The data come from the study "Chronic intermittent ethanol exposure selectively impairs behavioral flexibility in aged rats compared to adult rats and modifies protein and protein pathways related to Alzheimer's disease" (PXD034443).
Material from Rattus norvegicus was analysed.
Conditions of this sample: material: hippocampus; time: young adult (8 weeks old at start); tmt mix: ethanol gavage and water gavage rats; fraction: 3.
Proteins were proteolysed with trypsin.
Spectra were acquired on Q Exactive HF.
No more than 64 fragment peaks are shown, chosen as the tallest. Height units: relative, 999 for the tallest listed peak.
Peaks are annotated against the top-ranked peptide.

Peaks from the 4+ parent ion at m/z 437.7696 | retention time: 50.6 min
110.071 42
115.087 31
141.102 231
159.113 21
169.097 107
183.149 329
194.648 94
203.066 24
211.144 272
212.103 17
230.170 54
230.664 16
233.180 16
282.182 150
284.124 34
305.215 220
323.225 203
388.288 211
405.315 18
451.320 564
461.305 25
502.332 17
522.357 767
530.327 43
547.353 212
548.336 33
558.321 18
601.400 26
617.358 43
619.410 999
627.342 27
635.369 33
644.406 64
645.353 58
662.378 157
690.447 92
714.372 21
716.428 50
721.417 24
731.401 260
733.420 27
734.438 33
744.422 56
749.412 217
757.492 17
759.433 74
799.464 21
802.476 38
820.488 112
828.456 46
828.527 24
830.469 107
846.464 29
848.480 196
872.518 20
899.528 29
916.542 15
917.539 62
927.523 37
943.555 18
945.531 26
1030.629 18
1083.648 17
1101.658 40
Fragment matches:
619.41	y3
522.36	y2
451.32	y1
183.15	PL-CO internal
211.14	PL internal
731.40	b4-H2O
141.10	AP-CO internal
305.22	intact tag
749.41	b4
547.35	b2
848.48	b5
662.38	b3
282.18	PLA internal
820.49	a5
169.10	AP internal
830.47	b5-H2O
690.45	y4
917.54	a6
645.35	b3-NH3
617.36	K[TMTpro]DS-H2O internal
530.33	b2-NH3
927.52	b6-H2O
548.34	K[TMTpro]D internal
734.44	K[TMTpro]DSV internal
635.37	K[TMTpro]DS internal
945.53	b6
601.40	y3-H2O
203.07	DS internal
721.42	a4
Assignment: NK[TMTpro]DSVPLAPAK[TMTpro], near certain, 99%
Modifications: a TMTpro tag on K2 and a TMTpro tag on K11
Formula: C66[13C]14H136N16[15N]4O22
Calculated monoisotopic mass: 1747.0489 Da
Error: +0.2 ppm
Observed mass: 1747.049 Da
Residues the ladder does not order: N1-K2